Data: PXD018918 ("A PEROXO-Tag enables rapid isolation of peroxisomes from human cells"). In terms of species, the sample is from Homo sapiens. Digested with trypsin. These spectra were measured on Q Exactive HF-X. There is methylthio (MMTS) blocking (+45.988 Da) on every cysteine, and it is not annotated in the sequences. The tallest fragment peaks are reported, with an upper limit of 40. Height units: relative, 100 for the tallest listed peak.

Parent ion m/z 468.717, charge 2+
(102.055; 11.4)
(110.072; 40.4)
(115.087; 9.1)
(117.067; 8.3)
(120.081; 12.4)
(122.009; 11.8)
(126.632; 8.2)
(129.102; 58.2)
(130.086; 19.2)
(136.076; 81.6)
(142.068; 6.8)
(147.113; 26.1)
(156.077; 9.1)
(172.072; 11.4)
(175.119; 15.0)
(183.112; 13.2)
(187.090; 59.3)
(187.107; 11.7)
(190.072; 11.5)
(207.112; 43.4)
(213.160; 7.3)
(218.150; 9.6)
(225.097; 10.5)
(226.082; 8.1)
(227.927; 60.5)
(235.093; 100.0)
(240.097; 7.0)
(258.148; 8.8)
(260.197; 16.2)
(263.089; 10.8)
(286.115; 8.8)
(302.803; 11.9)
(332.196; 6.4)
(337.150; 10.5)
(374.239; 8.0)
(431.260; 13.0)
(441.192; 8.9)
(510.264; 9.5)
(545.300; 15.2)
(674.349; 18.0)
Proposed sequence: CLENGNLK
Confidence in the match: very strong, 99%
Formula: C37H65N11O13S2; Calculated monoisotopic mass: 935.4205 Da; Share of listed intensity explained: 39%; Bonds covered: 6 of 7; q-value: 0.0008; From protein: Dehydrogenase/reductase SDR family member 7 (DHRS7, Q9Y394); Protein's organism: Homo sapiens; Neutral mass: 935.419 Da
Peak assignments: 102.055 E immonium | 122.009 a1 | 129.102 y1-H2O | 130.086 y1-NH3 | 147.113 y1 | 235.093 a2 | 260.197 y2 | 263.089 b2 | 286.115 int. NGN | 374.239 y3 | 431.260 y4 | 545.300 y5 | 674.349 y6